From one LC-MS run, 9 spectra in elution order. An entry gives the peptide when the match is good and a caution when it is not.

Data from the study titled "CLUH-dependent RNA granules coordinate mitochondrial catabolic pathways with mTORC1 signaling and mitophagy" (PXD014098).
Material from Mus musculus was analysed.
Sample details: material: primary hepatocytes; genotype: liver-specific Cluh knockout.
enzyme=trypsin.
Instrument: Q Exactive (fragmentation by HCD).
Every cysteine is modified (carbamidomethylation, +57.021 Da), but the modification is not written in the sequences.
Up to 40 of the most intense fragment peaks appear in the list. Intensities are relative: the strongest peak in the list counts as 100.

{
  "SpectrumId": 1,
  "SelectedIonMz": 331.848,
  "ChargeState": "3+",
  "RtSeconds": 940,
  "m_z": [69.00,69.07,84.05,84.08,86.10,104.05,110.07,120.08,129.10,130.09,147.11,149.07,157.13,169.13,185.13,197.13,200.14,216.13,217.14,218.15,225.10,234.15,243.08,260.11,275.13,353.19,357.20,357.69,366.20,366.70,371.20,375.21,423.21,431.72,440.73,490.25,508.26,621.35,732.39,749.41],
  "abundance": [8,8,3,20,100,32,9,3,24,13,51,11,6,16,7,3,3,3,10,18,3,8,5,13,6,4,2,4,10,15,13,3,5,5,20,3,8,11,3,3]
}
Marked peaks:
147.11: y1
234.15: y2
371.20: y3
508.26: y4
621.35: y5
749.41: y6
375.21: y6²⁺
440.73: y7²⁺
129.10: y1-H2O
130.09: y1-NH3
216.13: y2-H2O
353.19: y3-H2O
490.25: y4-H2O
366.20: y6-H2O²⁺
366.70: y6-NH3²⁺
431.72: y7-H2O²⁺
217.14: a2
225.10: HS internal
260.11: MQ internal
275.13: HH internal
84.05: Q-NH3 immonium
84.08: K-NH3 immonium
86.10: L/I immonium
104.05: M immonium
110.07: H immonium
Possible peptides:
1. IMQLHHSK [99%]
Theoretical neutral mass: 992.5226 Da
Backbone bonds with an ion: 7 of 7
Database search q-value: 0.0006

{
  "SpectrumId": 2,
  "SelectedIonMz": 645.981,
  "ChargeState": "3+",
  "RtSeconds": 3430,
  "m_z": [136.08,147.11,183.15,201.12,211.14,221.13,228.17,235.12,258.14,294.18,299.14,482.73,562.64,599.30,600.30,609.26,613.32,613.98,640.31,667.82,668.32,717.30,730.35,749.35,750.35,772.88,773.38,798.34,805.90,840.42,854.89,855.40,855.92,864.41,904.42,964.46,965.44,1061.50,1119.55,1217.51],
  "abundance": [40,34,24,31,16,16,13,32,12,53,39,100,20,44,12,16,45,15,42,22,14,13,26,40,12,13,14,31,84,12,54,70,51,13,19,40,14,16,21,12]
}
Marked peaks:
147.11: y1
294.18: y2
1217.51: y10
609.26: y10²⁺
798.34: y13²⁺
854.89: y14²⁺
904.42: y15²⁺
228.17: b2
1119.55: y10-H3PO4
667.82: y12-H3PO4²⁺
749.35: y13-H3PO4²⁺
805.90: y14-H3PO4²⁺
211.14: b2-NH3
772.88: b14-H3PO4²⁺
613.32: precursor-H3PO4³⁺
640.31: precursor-NH3³⁺
136.08: Y immonium
773.38: b14-H3PO4²⁺ iso1
Possible peptides:
1. KVIYSQPSTRS(+79.97)EGEFK [45%]
2. KVIYSQPS(+79.97)TRSEGEFK [25%]
3. KVIYSQPST(+79.97)RSEGEFK [15%]
Positional isomers that this scan does not fully resolve.

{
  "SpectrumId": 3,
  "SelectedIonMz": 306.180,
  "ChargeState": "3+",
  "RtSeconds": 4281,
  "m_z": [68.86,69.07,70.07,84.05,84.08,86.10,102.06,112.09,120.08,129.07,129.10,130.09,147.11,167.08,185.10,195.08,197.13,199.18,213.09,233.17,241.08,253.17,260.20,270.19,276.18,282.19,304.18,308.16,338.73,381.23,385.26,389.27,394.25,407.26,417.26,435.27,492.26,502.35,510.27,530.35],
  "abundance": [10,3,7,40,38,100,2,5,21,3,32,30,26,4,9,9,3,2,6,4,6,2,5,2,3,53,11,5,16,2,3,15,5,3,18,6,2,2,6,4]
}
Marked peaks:
147.11: y1
260.20: y2
407.26: y3
282.19: y4²⁺
338.73: y5²⁺
394.25: y6²⁺
241.08: b2
510.27: b4
129.10: y1-H2O
130.09: y1-NH3
492.26: b4-H2O
102.06: a1
213.09: a2
270.19: IR internal
276.18: RF-CO internal
304.18: RF internal
381.23: E(-18.01)IR internal
417.26: IRF internal
530.35: IRFL internal
84.05: E-H2O immonium
84.08: K-NH3 immonium
86.10: L/I immonium
112.09: R-NH3 immonium
120.08: F immonium
Possible peptides:
1. EE(-18.01)IRFLK [80%]
2. E(-18.01)EIRFLK [10%]
Positional isomers that this scan does not fully resolve.

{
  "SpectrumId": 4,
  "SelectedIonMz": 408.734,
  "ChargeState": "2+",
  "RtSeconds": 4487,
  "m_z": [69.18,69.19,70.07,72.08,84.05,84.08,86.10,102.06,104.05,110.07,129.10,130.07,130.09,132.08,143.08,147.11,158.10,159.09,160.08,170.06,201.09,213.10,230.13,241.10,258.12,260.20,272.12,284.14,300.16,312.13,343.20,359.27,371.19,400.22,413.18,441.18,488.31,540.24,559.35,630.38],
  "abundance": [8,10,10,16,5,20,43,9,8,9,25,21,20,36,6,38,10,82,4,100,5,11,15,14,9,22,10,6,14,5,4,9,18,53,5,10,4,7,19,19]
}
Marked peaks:
147.11: y1
260.20: y2
359.27: y3
488.31: y4
559.35: y5
630.38: y6
258.12: b2
129.10: y1-H2O
130.09: y1-NH3
441.18: b4-NH3
540.24: b5-NH3
230.13: a2
400.22: precursor-NH3²⁺
143.08: AA internal
201.09: AQ(+0.98) internal
272.12: AAQ(+0.98) internal
300.16: AQ(+0.98)V internal
371.19: AAQ(+0.98)V internal
72.08: V immonium
84.08: K-NH3 immonium
86.10: L/I immonium
159.09: W immonium
Possible peptides:
1. WAAQ(+0.98)VIK [99%]
Theoretical neutral mass: 815.4541 Da
Backbone bonds with an ion: 6 of 6
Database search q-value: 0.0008

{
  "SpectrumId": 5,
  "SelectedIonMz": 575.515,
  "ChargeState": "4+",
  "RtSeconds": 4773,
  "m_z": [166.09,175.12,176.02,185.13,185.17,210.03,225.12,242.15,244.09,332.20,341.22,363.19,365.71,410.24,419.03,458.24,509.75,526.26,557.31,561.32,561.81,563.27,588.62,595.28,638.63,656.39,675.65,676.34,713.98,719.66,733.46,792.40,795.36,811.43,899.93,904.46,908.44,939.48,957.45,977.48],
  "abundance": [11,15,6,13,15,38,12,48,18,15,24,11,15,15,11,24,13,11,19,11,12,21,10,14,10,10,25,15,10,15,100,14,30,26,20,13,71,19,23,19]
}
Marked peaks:
792.40: y7
977.48: y9
899.93: y17²⁺
957.45: y18²⁺
638.63: y18³⁺
719.66: y20³⁺
244.09: y2-H2O
Possible peptides:
1. AADQN(+0.98)GGGGRHNWGQGFRLGDQ [55%]

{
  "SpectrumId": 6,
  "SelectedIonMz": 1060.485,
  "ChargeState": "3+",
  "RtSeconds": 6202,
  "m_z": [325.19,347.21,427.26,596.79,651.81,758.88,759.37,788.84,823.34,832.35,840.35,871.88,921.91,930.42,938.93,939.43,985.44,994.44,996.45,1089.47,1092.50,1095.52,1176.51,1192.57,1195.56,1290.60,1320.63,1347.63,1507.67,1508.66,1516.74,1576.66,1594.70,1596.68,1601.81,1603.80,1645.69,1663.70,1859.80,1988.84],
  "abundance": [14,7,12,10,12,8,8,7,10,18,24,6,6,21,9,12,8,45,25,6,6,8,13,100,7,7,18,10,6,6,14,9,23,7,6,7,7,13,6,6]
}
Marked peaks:
840.35: y7
939.43: y8
996.45: y9
1095.52: y10
1192.57: y11
596.79: y11²⁺
1320.63: y12
1516.74: y14
758.88: y14²⁺
1603.80: y15
1089.47: b11
1176.51: b12
1576.66: b16
788.84: b16²⁺
1663.70: b17
832.35: b17²⁺
1859.80: b19
930.42: b19²⁺
994.44: b20²⁺
1092.50: b22²⁺
651.81: y12-H2O²⁺
1645.69: b17-H2O
823.34: b17-H2O²⁺
871.88: b18-H2O²⁺
921.91: b19-NH3²⁺
985.44: b20-H2O²⁺
325.19: PVQ internal
759.37: y14²⁺ iso1
Possible peptides:
1. ASGASDTPHHQSPSSESPVQPVGVGVCSMMR [90%]
Theoretical neutral mass: 3178.4230 Da
Backbone bonds with an ion: 10 of 30
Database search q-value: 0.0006

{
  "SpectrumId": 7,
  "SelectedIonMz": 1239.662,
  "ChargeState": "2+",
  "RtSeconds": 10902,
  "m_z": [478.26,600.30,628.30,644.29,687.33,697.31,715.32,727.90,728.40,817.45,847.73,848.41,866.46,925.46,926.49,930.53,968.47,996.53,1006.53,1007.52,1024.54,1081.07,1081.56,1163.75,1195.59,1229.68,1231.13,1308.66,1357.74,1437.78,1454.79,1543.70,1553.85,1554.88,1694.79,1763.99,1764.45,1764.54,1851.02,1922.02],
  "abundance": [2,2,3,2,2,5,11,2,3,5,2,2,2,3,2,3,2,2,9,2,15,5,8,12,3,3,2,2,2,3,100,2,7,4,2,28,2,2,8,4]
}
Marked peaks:
817.45: y7
930.53: y8
1229.68: y11
1357.74: y13
1454.79: y14
727.90: y14²⁺
1553.85: y15
1763.99: y17
1851.02: y18
628.30: b7
715.32: b8
925.46: b10
1024.54: b11
1437.78: y14-NH3
1081.07: y22-H2O²⁺
1081.56: y22-NH3²⁺
697.31: b8-H2O
1006.53: b11-H2O
1007.52: b11-NH3
600.30: a7
996.53: a11
1231.13: precursor-NH3²⁺
728.40: y14²⁺ iso1
Possible peptides:
1. GIEGAQ(+0.98)ASPLVPGAGEIINTDNIIK [80%]

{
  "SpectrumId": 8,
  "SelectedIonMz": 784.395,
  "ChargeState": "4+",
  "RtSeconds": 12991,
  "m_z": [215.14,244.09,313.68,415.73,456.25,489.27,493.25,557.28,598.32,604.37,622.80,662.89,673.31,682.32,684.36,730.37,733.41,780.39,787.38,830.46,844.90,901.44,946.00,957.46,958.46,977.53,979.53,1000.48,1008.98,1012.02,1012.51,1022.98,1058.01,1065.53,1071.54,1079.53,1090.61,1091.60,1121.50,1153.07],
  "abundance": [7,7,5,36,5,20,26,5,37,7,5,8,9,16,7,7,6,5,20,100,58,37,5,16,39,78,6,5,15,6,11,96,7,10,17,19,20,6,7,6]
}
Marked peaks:
604.37: y5
733.41: y6
830.46: y7
415.73: y7²⁺
977.53: y8
489.27: y8²⁺
1090.61: y9
946.00: y16²⁺
493.25: b8²⁺
557.28: b9²⁺
622.80: b10²⁺
787.38: b13²⁺
844.90: b14²⁺
901.44: b15²⁺
958.46: b16²⁺
1022.98: b17²⁺
1079.53: b18²⁺
1153.07: b19²⁺
313.68: b5-H2O²⁺
215.14: TI internal
244.09: NE internal
456.25: PETK internal
684.36: PETKLD internal
Possible peptides:
1. M(+15.99)RNIIPFD(-18.01)QMTIDDLNEIFPETKLDK [65%]

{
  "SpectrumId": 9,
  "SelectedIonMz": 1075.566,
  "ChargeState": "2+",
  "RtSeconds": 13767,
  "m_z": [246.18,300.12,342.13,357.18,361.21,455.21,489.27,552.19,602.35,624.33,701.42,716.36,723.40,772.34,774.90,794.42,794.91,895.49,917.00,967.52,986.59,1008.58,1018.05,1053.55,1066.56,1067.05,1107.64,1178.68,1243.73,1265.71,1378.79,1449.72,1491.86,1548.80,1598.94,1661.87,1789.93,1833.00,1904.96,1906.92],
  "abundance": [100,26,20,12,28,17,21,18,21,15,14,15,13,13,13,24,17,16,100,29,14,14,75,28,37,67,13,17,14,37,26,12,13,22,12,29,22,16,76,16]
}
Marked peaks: none made
Possible peptides: unassigned